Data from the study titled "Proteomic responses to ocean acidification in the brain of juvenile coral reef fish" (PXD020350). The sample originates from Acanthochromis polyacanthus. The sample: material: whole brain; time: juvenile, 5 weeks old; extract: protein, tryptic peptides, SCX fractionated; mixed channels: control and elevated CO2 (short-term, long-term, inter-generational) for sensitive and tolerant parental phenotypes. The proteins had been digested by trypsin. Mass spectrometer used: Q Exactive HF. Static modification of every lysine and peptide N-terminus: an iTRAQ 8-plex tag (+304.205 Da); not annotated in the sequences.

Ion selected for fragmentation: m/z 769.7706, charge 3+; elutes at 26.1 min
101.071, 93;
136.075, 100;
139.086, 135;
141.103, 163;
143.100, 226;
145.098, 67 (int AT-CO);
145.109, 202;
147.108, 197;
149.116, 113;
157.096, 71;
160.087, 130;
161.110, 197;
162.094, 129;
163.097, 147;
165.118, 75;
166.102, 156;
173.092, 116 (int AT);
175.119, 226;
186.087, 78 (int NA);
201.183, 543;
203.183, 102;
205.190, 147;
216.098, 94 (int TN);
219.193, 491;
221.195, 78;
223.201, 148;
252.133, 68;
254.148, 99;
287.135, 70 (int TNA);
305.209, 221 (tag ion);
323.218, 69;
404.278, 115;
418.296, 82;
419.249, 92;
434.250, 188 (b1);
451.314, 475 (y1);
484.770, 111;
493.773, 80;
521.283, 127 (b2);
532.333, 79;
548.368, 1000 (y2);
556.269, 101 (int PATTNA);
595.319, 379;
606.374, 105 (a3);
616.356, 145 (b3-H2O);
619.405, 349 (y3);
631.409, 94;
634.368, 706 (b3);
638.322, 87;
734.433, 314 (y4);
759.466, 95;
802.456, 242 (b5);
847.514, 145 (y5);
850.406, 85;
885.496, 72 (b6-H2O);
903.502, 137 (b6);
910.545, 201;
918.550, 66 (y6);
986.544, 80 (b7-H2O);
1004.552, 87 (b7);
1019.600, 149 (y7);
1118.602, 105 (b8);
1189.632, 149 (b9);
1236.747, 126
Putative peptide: ESLPATTNAVTALDAPK, very strong, 99%
Modified residues: only the fixed ones
Elemental formula: C87[13C]14H171N25[15N]2O33
Intensity explained: 48%
Cleavages seen: 15 of 16
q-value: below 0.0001
Neutral mass: 2306.290 Da